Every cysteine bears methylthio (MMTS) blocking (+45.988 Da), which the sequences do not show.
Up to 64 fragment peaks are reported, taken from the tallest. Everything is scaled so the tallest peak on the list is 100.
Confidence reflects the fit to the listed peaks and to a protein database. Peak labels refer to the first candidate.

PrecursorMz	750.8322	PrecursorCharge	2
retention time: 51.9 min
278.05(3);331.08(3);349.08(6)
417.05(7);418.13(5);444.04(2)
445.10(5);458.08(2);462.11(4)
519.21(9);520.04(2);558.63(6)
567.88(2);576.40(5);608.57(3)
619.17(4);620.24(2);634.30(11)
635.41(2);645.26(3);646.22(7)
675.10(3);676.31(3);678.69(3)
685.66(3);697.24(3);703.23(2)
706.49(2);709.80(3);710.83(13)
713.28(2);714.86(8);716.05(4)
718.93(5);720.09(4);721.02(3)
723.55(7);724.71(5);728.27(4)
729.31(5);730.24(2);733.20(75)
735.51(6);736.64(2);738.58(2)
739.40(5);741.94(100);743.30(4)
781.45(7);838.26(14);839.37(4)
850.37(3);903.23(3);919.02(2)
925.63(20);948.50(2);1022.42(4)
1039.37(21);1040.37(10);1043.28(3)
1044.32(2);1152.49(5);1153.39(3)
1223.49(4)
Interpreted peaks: y5 519.21, y6 +D 634.30, y7 +F 781.45, y8 +G 838.26, y9 +S 925.63, y10 +N 1039.37, y12 +AI 1223.49, b2 +QC 278.05, b3 +A 349.08, b4 +I 462.11, y10-NH3 1022.42, b4-H2O 444.04, b4-NH3 445.10, b6-H2O 645.26, b6-NH3 646.22, b7-NH3 703.23, b8-NH3 850.37, parent-H2O++ 741.94, y5 isotope 520.04, y6 isotope 635.41, y10 isotope 1040.37
Best hit: QCAINSGFDTSGVR (near certain, 99%)
Precursor error: +0.1 ppm
Cleavages seen: 8 of 13
Protein: DB domain-containing protein (CELE_F55H12.4, P90889)
Protein positions: 171-184
Species: Caenorhabditis elegans
Residues the ladder does not order: Q1-C2, T10-R14

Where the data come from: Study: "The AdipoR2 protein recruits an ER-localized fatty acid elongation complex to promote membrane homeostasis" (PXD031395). Species listed for the study: Caenorhabditis elegans and Homo sapiens. Experimental condition: material: whole worms; genotype: HA::PAQR-2 (endogenous tag); extract: anti-HA immunoprecipitate; method: Orbitrap Fusion, CID ion trap. Proteins were proteolysed with trypsin. Fragmentation technique: CID. MS2 resolution: low (0.5 m/z tolerance).